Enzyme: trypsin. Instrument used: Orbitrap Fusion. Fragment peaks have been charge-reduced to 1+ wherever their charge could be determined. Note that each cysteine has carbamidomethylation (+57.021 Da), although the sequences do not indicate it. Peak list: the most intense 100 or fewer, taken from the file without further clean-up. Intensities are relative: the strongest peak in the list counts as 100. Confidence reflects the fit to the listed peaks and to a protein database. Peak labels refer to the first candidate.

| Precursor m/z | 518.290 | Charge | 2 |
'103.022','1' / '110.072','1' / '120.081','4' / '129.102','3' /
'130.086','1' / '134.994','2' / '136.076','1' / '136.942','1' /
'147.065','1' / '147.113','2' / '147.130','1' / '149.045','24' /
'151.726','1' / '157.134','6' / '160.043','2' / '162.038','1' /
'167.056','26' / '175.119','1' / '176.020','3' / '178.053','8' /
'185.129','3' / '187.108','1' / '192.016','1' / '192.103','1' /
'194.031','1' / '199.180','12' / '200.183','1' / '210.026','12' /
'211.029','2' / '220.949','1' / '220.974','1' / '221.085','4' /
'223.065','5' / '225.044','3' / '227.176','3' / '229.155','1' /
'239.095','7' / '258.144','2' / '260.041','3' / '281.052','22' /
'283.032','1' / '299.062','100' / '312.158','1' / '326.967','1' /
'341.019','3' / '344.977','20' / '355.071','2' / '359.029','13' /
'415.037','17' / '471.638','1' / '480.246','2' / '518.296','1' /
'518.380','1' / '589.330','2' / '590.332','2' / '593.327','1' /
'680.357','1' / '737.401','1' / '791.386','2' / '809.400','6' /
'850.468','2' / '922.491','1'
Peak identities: y1 = 147.11, y4 = 480.25, y5 = 593.33, y6 = 680.36, y7 = 809.40, y8 = 922.49, b2 = 227.18, y1-18 = 129.10, y1-17 = 130.09, y2-18 = 258.14, y7-18 = 791.39, a2 = 199.18, imm(F) = 120.08, a2 isotope = 200.18
Plausible peptides: {"LLESLGFEK": 0.90}
Modifications: none
Bond coverage: 6 of 8
Neutral mass: 1034.565 Da
Order not fixed by the main ion series: G6-E8